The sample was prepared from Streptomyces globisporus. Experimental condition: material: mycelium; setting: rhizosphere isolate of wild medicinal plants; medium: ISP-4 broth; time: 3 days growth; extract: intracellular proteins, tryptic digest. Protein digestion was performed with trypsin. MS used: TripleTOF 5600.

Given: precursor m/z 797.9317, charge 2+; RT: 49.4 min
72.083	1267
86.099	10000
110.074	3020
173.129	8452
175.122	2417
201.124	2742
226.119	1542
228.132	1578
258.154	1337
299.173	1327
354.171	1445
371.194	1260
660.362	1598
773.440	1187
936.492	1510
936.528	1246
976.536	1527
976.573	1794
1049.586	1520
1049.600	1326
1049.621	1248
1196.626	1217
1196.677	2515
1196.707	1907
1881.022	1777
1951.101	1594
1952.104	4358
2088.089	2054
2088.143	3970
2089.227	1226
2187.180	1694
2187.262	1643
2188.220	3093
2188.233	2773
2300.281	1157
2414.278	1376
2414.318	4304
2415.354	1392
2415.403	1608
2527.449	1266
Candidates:
#1 GGNGLFLYLVLDASR, probability 90%
Monoisotopic mass: 1593.8515 Da
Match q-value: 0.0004
Ions assigned: 175.12 y1, 660.36 y6, 773.44 y7, 936.53 y8, 1049.60 y9, 1196.68 y10, 72.08 immonium V, 86.10 immonium L/I